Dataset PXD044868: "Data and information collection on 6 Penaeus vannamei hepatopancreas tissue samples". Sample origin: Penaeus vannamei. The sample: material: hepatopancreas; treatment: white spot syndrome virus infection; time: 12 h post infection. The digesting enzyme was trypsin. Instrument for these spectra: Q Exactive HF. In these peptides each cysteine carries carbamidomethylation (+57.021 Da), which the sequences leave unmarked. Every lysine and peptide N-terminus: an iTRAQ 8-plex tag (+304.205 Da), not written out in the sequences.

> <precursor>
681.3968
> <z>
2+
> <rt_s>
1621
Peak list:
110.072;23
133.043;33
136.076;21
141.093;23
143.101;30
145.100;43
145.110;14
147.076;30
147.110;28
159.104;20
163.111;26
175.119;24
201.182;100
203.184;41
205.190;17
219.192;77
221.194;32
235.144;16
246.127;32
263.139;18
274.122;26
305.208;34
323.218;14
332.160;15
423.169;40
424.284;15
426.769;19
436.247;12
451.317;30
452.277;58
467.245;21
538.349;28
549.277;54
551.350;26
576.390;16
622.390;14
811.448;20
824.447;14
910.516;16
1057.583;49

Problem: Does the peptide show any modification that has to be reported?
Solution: No.

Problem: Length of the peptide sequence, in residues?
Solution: 7 residues.

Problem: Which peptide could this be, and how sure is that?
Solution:
- FVASDSK: 95%

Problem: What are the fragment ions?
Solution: 424.284: a1; 451.317: y1; 452.277: b1; 538.349: y2; 551.350: b2; 622.390: b3; 811.448: y5; 824.447: b5; 910.516: y6

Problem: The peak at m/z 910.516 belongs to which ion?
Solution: The signal at m/z 910.516 is annotated y6: the last 6 residues (VASDSK), charge 1+.